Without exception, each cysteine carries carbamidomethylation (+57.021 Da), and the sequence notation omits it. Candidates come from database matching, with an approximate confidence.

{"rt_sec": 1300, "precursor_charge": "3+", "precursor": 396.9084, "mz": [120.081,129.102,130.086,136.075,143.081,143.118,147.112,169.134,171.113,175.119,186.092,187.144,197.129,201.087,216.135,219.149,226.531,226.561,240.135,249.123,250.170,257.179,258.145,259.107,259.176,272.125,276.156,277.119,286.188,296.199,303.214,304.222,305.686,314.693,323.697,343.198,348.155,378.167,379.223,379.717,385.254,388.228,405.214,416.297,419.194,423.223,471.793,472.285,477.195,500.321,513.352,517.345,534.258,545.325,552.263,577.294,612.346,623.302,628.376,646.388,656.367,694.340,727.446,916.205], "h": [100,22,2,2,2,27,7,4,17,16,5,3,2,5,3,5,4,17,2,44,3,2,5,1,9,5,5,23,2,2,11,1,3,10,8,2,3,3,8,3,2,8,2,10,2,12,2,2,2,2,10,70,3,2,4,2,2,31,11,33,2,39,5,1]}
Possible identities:
1) VFSKVDPIRK (confident, 99%)
Modifications: none | Molecular formula: C55H93N15O14 | Error: +0.6 ppm | Share of listed intensity explained: 31% | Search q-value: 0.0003 | From protein: Alanine--tRNA ligase (alaS, H9U9P0) | Location: 543-552 | Measured neutral mass: 1187.703 Da | Order taken from the database: S3-K4
Matched peaks: 120.081 (immonium F), 129.102 (y1-H2O), 130.086 (y1-NH3), 147.112 (y1), 219.149 (a2), 257.179 (y4(2+)), 286.188 (y2-NH3), 303.214 (y2), 305.686 (y5-H2O(2+)), 314.693 (y5(2+)), 343.198 (internal-KVD), 416.297 (y3), 471.793 (y8(2+)), 513.352 (y4), 545.325 (y9(2+)), 628.376 (y5), 727.446 (y6)

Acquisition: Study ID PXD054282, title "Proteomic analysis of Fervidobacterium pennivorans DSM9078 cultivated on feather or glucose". The sample material stems from Fervidobacterium pennivorans DSM 9078. Sample conditions: strain: DSM 9078; genome: CP003260. Protein digestion was performed with trypsin. Run on Orbitrap Exploris 480.